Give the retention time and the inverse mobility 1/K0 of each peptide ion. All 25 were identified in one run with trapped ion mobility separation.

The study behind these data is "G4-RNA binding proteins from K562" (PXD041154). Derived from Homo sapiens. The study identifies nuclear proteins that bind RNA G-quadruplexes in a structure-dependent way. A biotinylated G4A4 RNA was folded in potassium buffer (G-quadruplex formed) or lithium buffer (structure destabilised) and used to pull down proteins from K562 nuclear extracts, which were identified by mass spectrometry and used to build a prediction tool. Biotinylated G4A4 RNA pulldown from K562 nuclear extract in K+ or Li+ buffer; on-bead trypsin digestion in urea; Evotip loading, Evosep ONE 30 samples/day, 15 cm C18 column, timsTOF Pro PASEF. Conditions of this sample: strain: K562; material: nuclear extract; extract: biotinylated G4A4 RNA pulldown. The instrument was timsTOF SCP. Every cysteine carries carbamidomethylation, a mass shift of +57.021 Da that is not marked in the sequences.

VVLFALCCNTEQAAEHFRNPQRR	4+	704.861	28.3	0.903
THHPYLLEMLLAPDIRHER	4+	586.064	31.8	0.830
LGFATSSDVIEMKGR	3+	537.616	24.5	0.824
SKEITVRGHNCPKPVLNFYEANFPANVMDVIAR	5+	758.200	34.8	1.038
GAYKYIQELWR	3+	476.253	31.2	0.750
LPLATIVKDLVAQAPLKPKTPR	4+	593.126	39.6	0.889
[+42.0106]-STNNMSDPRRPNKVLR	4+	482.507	12.7	0.775
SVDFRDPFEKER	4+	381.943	22.6	0.726
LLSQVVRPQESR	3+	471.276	15.6	0.812
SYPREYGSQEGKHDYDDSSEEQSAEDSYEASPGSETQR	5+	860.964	16.4	1.014
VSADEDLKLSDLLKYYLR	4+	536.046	42.0	0.852
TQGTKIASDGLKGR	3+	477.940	9.6	0.802
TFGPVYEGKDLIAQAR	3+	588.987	26.8	0.882
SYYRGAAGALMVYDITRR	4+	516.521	28.1	0.828
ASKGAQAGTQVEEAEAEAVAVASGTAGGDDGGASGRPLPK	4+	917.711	31.1	1.137
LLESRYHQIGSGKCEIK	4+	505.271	13.8	0.825
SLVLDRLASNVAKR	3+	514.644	22.5	0.802
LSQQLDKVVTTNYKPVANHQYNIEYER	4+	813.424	23.0	1.033
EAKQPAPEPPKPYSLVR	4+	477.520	17.2	0.848
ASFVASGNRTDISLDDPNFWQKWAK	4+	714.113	34.9	0.952
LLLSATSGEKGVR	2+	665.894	16.8	1.021
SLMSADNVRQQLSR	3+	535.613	21.3	0.792
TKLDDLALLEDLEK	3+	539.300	36.3	0.780
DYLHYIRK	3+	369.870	18.1	0.662
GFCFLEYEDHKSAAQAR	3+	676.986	24.0	0.917